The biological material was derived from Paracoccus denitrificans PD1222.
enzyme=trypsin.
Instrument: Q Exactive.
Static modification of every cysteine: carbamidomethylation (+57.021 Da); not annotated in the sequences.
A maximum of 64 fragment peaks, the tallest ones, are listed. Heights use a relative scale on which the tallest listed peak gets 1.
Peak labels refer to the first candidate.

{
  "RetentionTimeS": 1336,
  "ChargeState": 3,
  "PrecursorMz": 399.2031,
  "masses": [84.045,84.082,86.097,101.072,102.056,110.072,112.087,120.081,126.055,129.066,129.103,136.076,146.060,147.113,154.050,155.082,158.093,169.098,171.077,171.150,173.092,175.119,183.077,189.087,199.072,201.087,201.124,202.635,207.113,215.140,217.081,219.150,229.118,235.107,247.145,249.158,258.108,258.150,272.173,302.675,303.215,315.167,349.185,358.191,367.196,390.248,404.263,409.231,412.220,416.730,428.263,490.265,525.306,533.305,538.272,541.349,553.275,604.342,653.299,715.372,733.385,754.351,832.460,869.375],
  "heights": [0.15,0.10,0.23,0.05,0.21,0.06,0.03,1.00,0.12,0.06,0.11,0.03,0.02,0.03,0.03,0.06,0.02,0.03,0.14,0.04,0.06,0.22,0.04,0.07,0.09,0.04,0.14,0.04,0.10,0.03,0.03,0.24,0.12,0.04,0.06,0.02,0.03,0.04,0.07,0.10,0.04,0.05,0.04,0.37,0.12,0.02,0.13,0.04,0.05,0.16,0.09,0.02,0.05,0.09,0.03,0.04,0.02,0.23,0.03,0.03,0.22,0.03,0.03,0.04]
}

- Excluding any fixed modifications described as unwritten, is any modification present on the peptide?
  Nope.

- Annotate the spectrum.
  y1 (175.119), y2 (303.215), y3 (404.263), y3^2 (202.635), y4 (533.305), y5 (604.342), y5^2 (302.675), y6 (733.385), y6^2 (367.196), y7 (832.460), y7^2 (416.730), y8^2 (490.265), b2 (217.081), y1-NH3 (158.093), y4-H2O^2 (258.150), y6-H2O (715.372), y6-H2O^2 (358.191), b2-H2O (199.072), a1 (102.056), a2 (189.087), int(EA-CO) (173.092), int(EA-H2O) (183.077), int(EA) (201.087), int(VE-CO) (201.124), int(SF-CO) (207.113), int(FV-CO) (219.150), int(VE) (229.118), int(SF) (235.107), int(FV) (247.145), imm. E-H2O (84.045), imm. K-NH3 (84.082), imm. R-NH3 (112.087), imm. F (120.081)

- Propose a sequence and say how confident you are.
  1) ESFVEAETKR: 99%